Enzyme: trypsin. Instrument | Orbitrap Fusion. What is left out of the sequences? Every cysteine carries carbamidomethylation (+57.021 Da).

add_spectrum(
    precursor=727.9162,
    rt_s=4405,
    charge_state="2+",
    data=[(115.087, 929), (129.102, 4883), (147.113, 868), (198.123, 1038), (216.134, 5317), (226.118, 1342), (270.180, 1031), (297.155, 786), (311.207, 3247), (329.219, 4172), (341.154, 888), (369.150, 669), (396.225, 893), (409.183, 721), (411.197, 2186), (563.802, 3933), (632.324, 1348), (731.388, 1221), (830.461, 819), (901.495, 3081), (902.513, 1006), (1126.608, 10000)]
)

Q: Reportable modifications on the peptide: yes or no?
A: No, none to report.

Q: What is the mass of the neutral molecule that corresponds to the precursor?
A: The m/z less the proton mass (1.00728), all multiplied by 2, is 1453.818 Da.

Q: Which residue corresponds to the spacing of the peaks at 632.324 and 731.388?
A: A gap of 99.064 fits valine (V), residue mass 99.068.

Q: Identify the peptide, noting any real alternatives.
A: SKLPQAVVDEIQK (high, 99%)

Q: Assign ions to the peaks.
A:
1126.608	y10
216.134	b2
129.102	y1-H2O
329.219	b3
563.802	y10(2+)
311.207	b3-H2O
901.495	y8
632.324	y5
226.118	internal PQ
731.388	y6
198.123	b2-H2O
270.180	internal AVV
396.225	internal PQAV
147.113	y1
830.461	y7
297.155	internal PQA

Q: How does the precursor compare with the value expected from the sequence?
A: Theory gives m/z 727.9143; the error is then +2.6 ppm.

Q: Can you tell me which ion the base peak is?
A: The peak at m/z 1126.608 is y10: the last 10 residues (PQAVVDEIQK), charge 1+.

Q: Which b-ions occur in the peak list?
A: b2 and b3.